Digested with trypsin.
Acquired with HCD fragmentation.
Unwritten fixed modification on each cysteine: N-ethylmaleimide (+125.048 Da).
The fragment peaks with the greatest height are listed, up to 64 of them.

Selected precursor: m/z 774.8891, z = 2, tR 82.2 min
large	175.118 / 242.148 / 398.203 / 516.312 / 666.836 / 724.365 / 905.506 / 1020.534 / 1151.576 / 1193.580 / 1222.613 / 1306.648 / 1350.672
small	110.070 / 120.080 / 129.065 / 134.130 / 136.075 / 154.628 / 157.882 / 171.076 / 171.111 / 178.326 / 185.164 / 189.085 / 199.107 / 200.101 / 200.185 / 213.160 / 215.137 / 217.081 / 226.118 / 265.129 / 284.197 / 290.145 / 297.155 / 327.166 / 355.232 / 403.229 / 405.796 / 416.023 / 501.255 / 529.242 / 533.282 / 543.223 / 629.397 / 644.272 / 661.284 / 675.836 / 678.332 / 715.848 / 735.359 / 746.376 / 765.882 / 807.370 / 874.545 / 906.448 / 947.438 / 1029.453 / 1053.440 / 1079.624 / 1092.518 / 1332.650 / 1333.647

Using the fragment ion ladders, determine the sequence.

Precursor record: m/z 774.8891 | charge 2+ | neutral mass 1547.764 Da.

From a start of water plus a proton (19.018), the y ions read from the C-terminal end:
y1 175.118: +156.100 = R
y2 290.145: +115.027 = D
y3 403.229: +113.084 = L/I
y4 516.312: +113.083 = L/I
y5 629.397: +113.085 = L/I
y7 905.506: +276.109 = a gap consistent with E + F
y8 1020.534: +115.028 = D
y9 1151.576: +131.042 = M
y10 1222.613: +71.037 = A
y11 1350.672: +128.059 = Q
Remaining mass between the last y ion and MH+: 198.10 = a gap consistent with P + T

b series, N-terminal end first, starting from the mass of a proton (1.007):
b2 199.107: +198.100 = a gap consistent with P + T
b3 327.166: +128.059 = Q
b4 398.203: +71.037 = A
b5 529.242: +131.039 = M
b6 644.272: +115.030 = D

The steps fix {198.100}QAMD{276.109}LLLDR, where a mass stands for residues that they leave open. L is written for L/I.

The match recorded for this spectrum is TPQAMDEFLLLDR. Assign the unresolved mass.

198.100: TP, 198.100 by calculation
276.109: EF, 276.111 by calculation
The whole peptide comes to 1547.765 Da, against 1547.764 measured.

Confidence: near certain
Fragment matches:
y1 175.118
y2 290.145
y3 403.229
y4 516.312
y5 629.397
y7 905.506
y8 1020.534
y9 1151.576
y10 1222.613
y11 1350.672
y11(2+) 675.836
y12(2+) 724.365
b2 199.107
b3 327.166
b4 398.203
b5 529.242
b6 644.272
y11-18 1332.650
y11-17 1333.647
y11-18(2+) 666.836
y12-17(2+) 715.848
a2 171.111
precursor-18(2+) 765.882
int QA 200.101
int PQ 226.118
int PQA 297.155
int PQAMD 543.223
immonium F 120.080